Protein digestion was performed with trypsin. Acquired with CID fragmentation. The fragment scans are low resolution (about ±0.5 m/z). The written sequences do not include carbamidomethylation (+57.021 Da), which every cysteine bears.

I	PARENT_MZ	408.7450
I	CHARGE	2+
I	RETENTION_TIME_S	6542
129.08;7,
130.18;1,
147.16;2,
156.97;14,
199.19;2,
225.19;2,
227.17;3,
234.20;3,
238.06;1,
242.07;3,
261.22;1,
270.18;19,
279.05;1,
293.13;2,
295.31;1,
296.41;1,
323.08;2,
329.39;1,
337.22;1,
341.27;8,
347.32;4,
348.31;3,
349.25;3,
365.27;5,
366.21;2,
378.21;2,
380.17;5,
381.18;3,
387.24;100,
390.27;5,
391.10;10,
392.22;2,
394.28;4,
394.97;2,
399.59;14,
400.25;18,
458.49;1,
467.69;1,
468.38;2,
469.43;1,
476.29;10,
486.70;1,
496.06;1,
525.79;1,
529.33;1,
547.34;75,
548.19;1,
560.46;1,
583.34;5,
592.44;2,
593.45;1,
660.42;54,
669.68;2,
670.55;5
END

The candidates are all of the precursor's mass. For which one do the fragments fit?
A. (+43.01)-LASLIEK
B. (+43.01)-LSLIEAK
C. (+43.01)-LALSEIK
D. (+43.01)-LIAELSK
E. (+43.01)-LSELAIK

The answer is D. How many b and y ions does each candidate match? 5 for A, 5 for B, 7 for C, 11 for D and 5 for E.

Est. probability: 85%
Fragment annotation: y1+ = 147.16, b1+ = 156.97, y2+ = 234.20, b2+ = 270.18, b3+ = 341.27, y3+ = 347.32, precursor-H2O++ = 399.59, y4+ = 476.29, y5+ = 547.34, y5+ iso1 = 548.19, b5+ = 583.34, y6+ = 660.42, b6+ = 670.55